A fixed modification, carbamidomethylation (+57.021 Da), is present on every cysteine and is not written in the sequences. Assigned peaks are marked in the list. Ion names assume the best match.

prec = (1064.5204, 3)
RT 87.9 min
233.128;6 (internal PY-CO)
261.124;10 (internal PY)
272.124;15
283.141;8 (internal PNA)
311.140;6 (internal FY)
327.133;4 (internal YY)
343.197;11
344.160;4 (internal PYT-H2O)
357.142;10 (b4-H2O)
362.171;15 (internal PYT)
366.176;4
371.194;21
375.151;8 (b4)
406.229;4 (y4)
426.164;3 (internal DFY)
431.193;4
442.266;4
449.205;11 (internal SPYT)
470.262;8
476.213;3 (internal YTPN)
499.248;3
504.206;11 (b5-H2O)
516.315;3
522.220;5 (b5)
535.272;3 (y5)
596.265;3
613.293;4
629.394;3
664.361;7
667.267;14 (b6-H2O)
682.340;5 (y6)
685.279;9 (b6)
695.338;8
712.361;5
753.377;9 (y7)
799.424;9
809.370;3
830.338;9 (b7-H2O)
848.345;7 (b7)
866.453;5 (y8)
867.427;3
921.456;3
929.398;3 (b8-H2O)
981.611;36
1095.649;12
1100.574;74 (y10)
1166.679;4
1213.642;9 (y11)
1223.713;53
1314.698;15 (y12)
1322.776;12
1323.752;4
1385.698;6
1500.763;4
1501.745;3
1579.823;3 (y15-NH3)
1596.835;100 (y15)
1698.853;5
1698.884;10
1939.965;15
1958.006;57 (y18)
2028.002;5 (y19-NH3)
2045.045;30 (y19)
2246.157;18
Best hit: SATDFYYVSLSPYTPNATLPHLAFESATK
Posterior probability: 0.99
Modified residues: none; Error: -3.3 ppm; Precursor neutral mass: 3190.539 Da; Residues whose order the peaks leave open: S1-D4, V8-L10, P12-T14, P15-A17, P20-H21, S26-K29

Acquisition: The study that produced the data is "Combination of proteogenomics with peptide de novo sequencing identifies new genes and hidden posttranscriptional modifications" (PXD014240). Taxonomy: Sordaria macrospora. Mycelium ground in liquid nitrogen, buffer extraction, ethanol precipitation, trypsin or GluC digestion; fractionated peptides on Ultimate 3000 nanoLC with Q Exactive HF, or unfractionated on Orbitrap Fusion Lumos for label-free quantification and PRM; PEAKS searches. Recorded for this sample: strain: R19027 (wild type); genotype: wild type; genome: PRJNA391581; material: mycelium; time: 7 days; medium: BMM liquid medium; method: trypsin digestion, pH 8. Digested with trypsin.